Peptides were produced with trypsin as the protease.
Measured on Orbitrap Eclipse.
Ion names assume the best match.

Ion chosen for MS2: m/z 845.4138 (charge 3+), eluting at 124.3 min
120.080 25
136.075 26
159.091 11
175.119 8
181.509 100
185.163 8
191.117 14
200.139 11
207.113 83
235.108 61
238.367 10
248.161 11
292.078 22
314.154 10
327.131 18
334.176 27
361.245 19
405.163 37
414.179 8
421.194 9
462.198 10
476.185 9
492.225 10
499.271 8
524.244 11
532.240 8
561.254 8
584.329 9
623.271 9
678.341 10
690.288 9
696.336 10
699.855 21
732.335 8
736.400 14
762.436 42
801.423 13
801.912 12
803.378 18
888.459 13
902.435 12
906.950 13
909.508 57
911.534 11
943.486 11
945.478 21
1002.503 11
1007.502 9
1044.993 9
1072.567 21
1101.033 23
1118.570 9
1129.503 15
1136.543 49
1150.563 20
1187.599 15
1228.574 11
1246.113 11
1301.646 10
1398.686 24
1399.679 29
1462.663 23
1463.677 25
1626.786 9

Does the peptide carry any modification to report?
Modifications to report: none.

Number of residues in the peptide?
It has 21 residues.

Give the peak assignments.
207.11 a2 | 235.11 b2 | 909.51 y8 | 1136.54 b9 | 762.44 y7 | 1399.68 y12 isotope | 334.18 b3 | 136.08 imm(Y) | 120.08 imm(F) | 1463.68 b12 isotope | 1398.69 y12 | 1462.66 b12 | 1101.03 y18^2+ | 1072.57 y9 | 699.86 y12^2+ | 1150.56 y19^2+ | 361.25 y3 | 327.13 internal PND | 1187.60 y10 | 248.16 y2 | 1301.65 y11 | 1007.50 b8 | 414.18 internal EFH

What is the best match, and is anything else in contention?
1. SFVLEFHFEPNDYFTNSVLTK: very high

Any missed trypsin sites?
None present.

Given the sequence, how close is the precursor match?
The computed m/z is 845.4128; the error is therefore +1.2 ppm.

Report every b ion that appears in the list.
b2, b3, b8, b9 and b12.